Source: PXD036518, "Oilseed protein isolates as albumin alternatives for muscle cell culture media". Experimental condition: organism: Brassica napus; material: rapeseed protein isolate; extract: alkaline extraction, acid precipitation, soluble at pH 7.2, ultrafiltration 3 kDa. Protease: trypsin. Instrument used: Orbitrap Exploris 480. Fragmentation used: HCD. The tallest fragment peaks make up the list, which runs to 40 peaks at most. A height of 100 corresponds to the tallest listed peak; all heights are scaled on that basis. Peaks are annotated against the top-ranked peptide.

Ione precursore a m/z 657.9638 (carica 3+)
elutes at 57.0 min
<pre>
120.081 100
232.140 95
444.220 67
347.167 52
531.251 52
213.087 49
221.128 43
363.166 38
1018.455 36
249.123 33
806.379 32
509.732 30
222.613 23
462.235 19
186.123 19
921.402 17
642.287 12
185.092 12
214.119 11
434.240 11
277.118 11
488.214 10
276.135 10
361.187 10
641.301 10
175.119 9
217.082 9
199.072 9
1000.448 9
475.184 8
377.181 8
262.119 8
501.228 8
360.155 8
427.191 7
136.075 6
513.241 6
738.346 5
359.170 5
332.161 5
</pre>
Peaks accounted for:
mz,ion
120.081,immonium F
232.140,y_2
444.220,y_4
347.167,y_3
531.251,y_5
213.087,internal PD
221.128,a_2
363.166,b_3
1018.455,y_9
249.123,b_2
806.379,y_7
509.732,y_9++
222.613,y_4++
462.235,b_4
186.123,internal NV-CO
921.402,y_8
642.287,y_6-NH3
185.092,internal SP
214.119,internal NV
434.240,a_4
277.118,internal FE
488.214,internal PDFQ
276.135,internal FQ
361.187,internal FNV
641.301,y_6-H2O
175.119,y_1
217.082,internal ES
199.072,internal ES-H2O
1000.448,y_9-H2O
262.119,internal FN
360.155,internal PDF
427.191,y_4-NH3
513.241,y_5-H2O
738.346,b_6
Hits:
1. TFNVFESEPDFQSPN[+0.9840]GR 99%
Modified residues: deamidation on N15
Theoretical neutral mass: 1970.8646 Da
Mass error: +2.5 ppm
Bond coverage: 12 of 16
Residues whose order the peaks leave open: T1-F2, F5-E6, S7-E8, F11-Q12